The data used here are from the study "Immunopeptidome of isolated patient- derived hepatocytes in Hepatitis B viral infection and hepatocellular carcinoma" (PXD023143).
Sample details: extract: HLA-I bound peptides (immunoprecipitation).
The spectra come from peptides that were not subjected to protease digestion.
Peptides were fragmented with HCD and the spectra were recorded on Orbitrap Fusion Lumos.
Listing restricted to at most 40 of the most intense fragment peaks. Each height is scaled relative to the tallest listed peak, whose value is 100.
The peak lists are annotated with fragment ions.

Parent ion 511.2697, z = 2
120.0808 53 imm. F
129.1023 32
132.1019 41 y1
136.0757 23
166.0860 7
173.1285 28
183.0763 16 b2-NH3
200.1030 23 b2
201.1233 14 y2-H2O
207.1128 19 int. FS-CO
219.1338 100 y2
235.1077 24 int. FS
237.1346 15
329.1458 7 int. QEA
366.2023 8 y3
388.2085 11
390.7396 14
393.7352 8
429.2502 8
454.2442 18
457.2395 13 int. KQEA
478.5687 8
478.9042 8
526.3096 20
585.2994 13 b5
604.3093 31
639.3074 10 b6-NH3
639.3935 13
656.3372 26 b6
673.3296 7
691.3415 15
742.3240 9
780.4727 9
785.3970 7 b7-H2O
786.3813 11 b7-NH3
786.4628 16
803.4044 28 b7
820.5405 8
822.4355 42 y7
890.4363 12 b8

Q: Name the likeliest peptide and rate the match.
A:
1. AQKQEAFSI: firm, 98%

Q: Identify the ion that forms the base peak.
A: Peak at m/z 219.1338, assigned y2: the last 2 residues (SI), charge 1+.